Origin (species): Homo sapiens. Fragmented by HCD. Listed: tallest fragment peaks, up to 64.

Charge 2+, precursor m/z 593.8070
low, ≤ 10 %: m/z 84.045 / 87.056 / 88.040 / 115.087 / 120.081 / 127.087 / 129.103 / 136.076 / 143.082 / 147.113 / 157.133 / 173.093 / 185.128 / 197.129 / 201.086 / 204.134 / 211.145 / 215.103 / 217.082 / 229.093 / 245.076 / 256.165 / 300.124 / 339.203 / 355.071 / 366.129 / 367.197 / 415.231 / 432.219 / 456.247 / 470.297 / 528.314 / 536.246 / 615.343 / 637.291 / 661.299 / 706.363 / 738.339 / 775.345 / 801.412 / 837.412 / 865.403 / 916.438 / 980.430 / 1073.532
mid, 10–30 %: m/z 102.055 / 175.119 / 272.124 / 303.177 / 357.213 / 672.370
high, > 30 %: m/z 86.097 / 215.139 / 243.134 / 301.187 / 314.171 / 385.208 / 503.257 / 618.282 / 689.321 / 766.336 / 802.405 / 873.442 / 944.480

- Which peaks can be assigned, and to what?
  84.045 -> imm(E-H2O), 86.097 -> imm(L/I), 88.040 -> imm(D), 102.055 -> imm(E), 115.087 -> AA-CO internal, 143.082 -> AA internal, 157.133 -> AI-CO internal, 173.093 -> Q[+0.9840]A-CO internal, 175.119 -> y1, 185.128 -> AI internal, 201.086 -> Q[+0.9840]A internal, 215.139 -> a2, 243.134 -> b2, 256.165 -> AAI internal, 272.124 -> Q[+0.9840]AA internal, 303.177 -> y2, 314.171 -> b3, 357.213 -> a4, 367.197 -> b4-H2O, 385.208 -> b4, 432.219 -> y3, 503.257 -> y4, 618.282 -> y5, 689.321 -> y6, 802.405 -> y7, 873.442 -> y8, 944.480 -> y9

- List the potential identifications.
  * LQ[+0.9840]AAIADAEQR (confidence 99%)

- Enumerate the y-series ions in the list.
  y1, y2, y3, y4, y5, y6, y7, y8 and y9.

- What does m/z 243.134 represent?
  At m/z 243.134 the ion is b2, which denotes the first 2 residues (LQ), charge 1+.

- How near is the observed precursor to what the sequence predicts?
  Theoretical m/z = 593.8068, thus error = +0.4 ppm.

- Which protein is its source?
  Keratin, type II cytoskeletal 6A (KRT6A, P02538), residues 405 to 415 (not unique: other genes encoding it, 2).